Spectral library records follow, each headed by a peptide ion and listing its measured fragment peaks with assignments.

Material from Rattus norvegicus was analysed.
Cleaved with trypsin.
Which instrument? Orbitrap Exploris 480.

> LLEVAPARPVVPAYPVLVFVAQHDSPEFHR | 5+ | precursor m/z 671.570
120.081	82	imm(F)
129.102	44	?
136.076	100	imm(Y)
147.113	11	?
169.097	15	int(AP)
169.134	26	int(PV-CO)
171.113	11	int(VA)
173.129	9	?
175.119	27	y1
185.165	19	int(VL-CO)
197.129	25	int(PV)
199.180	50	a2
201.123	15	?
213.160	17	int(VL)
215.139	13	int(LE-CO)
226.320	54	?
226.336	47	?
227.175	31	b2
228.134	8	?
229.119	9	y5^3
229.155	13	?
240.135	8	int(APA)
243.134	8	int(LE)
244.165	22	?
246.156	8	?
247.144	9	int(VF)
310.213	13	int(PVL)
315.166	23	?
332.161	10	int(PAY)
356.218	15	b3
428.251	9	?
685.340	11	y5
691.426	8	?
739.336	11	?
772.372	16	y6
788.478	28	?
857.517	8	?
859.513	10	?
887.397	15	y7
894.956	8	?
901.951	8	?
919.532	9	?
943.839	8	?
951.545	14	?
967.514	8	?
1022.577	9	?
1024.455	19	?
1024.460	8	y8
1145.701	15	b11
1152.518	9	y9
1223.549	15	?
1223.554	10	y10
1237.653	20	?
1313.789	9	b13
1322.622	18	y11
1341.677	10	?
1469.691	50	y12
1476.832	14	?
1568.759	25	y13
1681.845	35	y14
1733.870	12	?
1780.912	12	y15
1877.971	27	y16
2014.110	14	?
Probability: 0.99

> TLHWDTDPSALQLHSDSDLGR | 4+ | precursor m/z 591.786
120.081	33	?
129.102	30	?
130.065	6	?
136.076	71	?
143.118	8	?
147.113	20	?
157.097	7	?
157.134	6	?
159.091	7	imm(W)
173.128	100	?
175.119	17	y1
185.092	6	?
185.165	6	?
187.144	11	a2
197.128	7	b2-H2O
199.181	9	?
201.123	20	?
215.139	6	b2
226.320	20	?
226.336	17	?
242.150	10	?
251.150	11	?
256.129	7	int(PSA)
260.197	10	?
313.187	5	int(ALQ)
324.145	6	?
345.224	21	y3
352.198	25	b3
547.277	7	?
555.271	6	y10-H2O^2
610.328	8	?
646.372	5	?
653.304	10	b5
655.248	12	?
662.312	11	y6
706.356	19	?
707.384	7	?
736.342	6	b6-H2O
743.430	30	?
748.879	8	?
749.339	32	y7
754.352	5	b6
796.439	5	?
823.386	6	?
867.442	6	?
886.402	52	y8
955.511	6	?
999.485	16	y9
999.492	6	?
1066.459	6	?
1070.641	7	?
1107.663	16	?
1110.520	10	y10-NH3
1127.546	13	y10
1181.601	5	?
1240.627	12	y11
1311.665	12	y12
1398.698	18	y13
1408.685	7	?
1410.700	21	?
1440.823	6	?
1495.749	21	y14
1555.860	7	?
1573.763	52	?
Probability: 0.99

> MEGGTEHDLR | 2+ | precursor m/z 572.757
120.081	20	?
129.066	7	?
129.102	100	?
136.062	16	?
136.076	25	?
147.113	55	?
157.133	9	?
159.076	8	?
173.092	7	?
175.119	68	y1
185.128	22	?
186.087	8	?
188.074	22	?
189.087	8	?
200.139	8	?
201.087	7	?
217.082	29	?
226.119	10	?
226.328	33	?
228.134	16	?
232.140	21	?
233.095	31	a2
234.145	17	?
242.150	11	?
244.093	7	int(EGG)
246.182	8	?
249.098	7	?
258.145	12	?
260.197	29	?
261.090	15	b2
262.140	43	?
272.174	8	?
275.171	10	?
283.144	16	?
285.155	8	?
288.119	27	?
288.203	54	y2
311.138	7	?
313.187	9	?
314.171	42	?
327.203	19	?
348.071	26	?
371.229	10	?
386.233	14	?
388.255	8	?
409.208	14	?
430.266	17	?
442.715	15	y8^2
460.278	7	?
498.230	15	y9-H2O^2
540.287	11	y4
567.290	7	?
627.334	16	?
669.332	9	y5
726.884	13	?
743.441	22	?
770.381	7	y6
775.390	9	?
827.400	10	y7
856.521	8	?
857.306	7	b8
884.422	68	y8
903.482	8	?
1013.464	25	y9
Probability: 0.99